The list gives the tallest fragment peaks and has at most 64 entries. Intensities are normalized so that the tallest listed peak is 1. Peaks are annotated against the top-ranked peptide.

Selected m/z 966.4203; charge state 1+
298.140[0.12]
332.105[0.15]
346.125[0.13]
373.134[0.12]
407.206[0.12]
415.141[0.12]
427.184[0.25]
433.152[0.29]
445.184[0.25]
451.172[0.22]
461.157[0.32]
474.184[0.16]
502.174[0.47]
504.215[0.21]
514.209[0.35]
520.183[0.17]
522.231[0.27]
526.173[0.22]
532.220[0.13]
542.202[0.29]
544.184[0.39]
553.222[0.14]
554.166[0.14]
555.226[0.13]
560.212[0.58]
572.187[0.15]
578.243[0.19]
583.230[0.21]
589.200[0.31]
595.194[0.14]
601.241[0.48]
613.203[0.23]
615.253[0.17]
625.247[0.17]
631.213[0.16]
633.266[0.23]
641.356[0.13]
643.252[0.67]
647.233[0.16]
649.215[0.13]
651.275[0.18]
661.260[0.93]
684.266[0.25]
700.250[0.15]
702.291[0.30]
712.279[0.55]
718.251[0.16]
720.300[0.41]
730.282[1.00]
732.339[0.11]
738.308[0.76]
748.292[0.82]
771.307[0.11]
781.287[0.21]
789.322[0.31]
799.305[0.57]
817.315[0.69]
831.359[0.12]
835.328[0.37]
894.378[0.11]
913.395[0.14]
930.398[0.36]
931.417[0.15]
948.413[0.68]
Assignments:
mz,ion
407.206,y4
522.231,y5 +D
651.275,y6 +E
738.308,y7 +S
445.184,b4
560.212,b5 +D
661.260,b6 +T
748.292,b7 +S
835.328,b8 +S
504.215,y5-18
633.266,y6-18
720.300,y7-18
427.184,b4-18
542.202,b5-18
643.252,b6-18
730.282,b7-18
817.315,b8-18
532.220,a5
948.413,parent-18
332.105,internal-SED
346.125,internal-ESE
433.152,internal-SEDT
Putative IDs:
* VESEDTSSL	near certain, 99%
Modifications: none; Molecular formula: C38H63N9O20; Precursor mass error: -6.1 ppm; Matched intensity: 50%; Species: Homo sapiens

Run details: The sample originates from Homo sapiens. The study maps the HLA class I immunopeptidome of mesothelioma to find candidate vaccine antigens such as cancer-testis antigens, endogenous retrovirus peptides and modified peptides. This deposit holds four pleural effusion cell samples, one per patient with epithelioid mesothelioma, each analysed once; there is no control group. Conditions of this sample: material: pleural effusion cells; clinical group: epithelioid malignant pleural mesothelioma; extract: HLA class I peptides (W6/32 immunoprecipitation). The spectra come from peptides that were not subjected to protease digestion. Source instrument: Bruker Daltonics timsTOF series.